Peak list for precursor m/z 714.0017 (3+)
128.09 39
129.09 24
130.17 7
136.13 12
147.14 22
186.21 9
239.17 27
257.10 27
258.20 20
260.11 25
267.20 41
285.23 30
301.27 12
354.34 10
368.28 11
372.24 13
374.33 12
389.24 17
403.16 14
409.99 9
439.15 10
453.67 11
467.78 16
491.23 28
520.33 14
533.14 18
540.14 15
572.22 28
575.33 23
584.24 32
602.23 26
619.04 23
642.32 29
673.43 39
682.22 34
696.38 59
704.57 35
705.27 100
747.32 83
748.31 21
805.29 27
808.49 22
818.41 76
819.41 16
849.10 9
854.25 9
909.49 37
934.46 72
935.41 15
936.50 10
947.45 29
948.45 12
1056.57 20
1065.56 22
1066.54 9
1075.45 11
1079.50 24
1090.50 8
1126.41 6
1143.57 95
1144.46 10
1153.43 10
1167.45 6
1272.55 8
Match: K[+57.0215]TQNIYEMQEAGAQGVC[+57.0215]R
Assignment confidence: about even, 50%
Other possibilities: [+57.0215]-KTQNIYEMQEAGAQGVC[+57.0215]R (less likely, 25%)
Measured neutral mass: 2138.983 Da
What each peak is for the first candidate:
| m/z | ion |
|---|---|
| 491.23 | y4+ |
| 747.32 | y7+ |
| 374.33 | y7++ |
| 818.41 | y8+ |
| 409.99 | y8++ |
| 947.45 | y9+ |
| 1075.45 | y10+ |
| 642.32 | b5+ |
| 805.29 | b6+ |
| 403.16 | b6++ |
| 934.46 | b7+ |
| 467.78 | b7++ |
| 1065.56 | b8+ |
| 602.23 | y5-NH3+ |
| 136.13 | imm. Y |
| 748.31 | y7+ isotope |
| 819.41 | y8+ isotope |
| 935.41 | b7+ isotope |
| 948.45 | y9+ isotope |
| 1066.54 | b8+ isotope |

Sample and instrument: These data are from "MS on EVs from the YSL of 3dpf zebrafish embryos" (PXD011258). organism=Danio rerio. Conditions of this sample: material: extracellular vesicles. The protein sample was treated with trypsin for digestion. Fragmentation was carried out by HCD, with LTQ Orbitrap as the instrument. Low-resolution MS/MS; allow 0.5 m/z on fragment masses.